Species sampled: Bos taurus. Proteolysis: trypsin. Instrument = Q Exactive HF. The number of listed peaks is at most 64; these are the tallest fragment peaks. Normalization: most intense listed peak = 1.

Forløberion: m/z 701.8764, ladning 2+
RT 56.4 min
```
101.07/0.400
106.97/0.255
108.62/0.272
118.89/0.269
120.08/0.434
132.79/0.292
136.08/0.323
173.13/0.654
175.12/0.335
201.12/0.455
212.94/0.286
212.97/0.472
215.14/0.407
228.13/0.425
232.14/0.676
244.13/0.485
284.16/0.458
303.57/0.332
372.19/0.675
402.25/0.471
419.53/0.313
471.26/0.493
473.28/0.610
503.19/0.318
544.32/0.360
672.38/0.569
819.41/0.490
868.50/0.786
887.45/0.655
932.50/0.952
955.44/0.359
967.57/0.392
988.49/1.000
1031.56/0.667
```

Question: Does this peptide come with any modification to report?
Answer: Yes, the peptide carries oxidation on M7.

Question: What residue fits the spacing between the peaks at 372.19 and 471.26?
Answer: Gap: 99.07 | Match: valine (V) | Residue mass: 99.07

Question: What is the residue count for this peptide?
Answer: 14 residues in total.

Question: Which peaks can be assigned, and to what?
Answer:
mz,ion
101.07,imm(Q)
175.12,y_1
228.13,int. VQ
232.14,y_2
244.13,b_3
372.19,b_4
402.25,y_4
471.26,b_5
473.28,y_5
544.32,y_6
672.38,y_7
819.41,y_8
868.50,y_9-64
932.50,y_9
967.57,y_10-64
1031.56,y_10

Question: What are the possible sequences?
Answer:
1. SGVQVLM[Oxidation]QAAGLGR (99%)

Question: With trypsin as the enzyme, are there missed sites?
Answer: None.

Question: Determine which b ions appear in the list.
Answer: b3, b4 and b5.